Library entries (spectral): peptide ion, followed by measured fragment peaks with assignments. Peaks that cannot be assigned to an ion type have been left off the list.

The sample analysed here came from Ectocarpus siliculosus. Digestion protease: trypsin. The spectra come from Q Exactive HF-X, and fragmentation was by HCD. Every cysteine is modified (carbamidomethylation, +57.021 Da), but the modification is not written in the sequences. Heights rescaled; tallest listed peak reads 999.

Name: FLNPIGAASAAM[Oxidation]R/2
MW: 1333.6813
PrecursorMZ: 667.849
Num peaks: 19
120.081 999 immonium F
175.119 258 y1
233.165 599 a2
261.160 471 b2
325.187 135 LNP internal
347.174 238 y7^2+
375.203 208 b3
480.751 253 y10^2+
551.261 114 y5
558.299 74 y6-64
622.298 161 y6
686.359 266 y8-64
693.334 100 y7
750.357 515 y8
799.448 93 y9-64
863.436 101 y9
896.497 335 y10-64
960.493 367 y10
1010.538 82 y11-64
Conf.: 0.99

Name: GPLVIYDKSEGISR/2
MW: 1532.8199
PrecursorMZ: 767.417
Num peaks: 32
127.087 166 a2
136.076 107 immonium Y
155.082 472 b2
175.119 177 y1
183.150 55 PL-28 internal
185.164 77 LV-28 internal
211.145 56 PL internal
213.160 51 LV internal
240.171 168 a3
250.156 51 b3-18
262.152 88 y2
268.165 785 b3
310.213 48 PLV internal
339.239 563 a4
367.234 456 b4
432.256 130 y4
452.323 178 a5
480.318 125 b5
527.763 75 y9^2+
561.301 46 y5
584.306 121 y10^2+
633.839 223 y11^2+
648.331 199 y6
738.910 47 y13^2+
758.411 123 b7
758.902 85 precursor-17^2+
776.427 362 y7
891.453 392 y8
1054.516 999 y9
1167.601 852 y10
1266.674 203 y11
1379.742 66 y12
Conf.: 0.99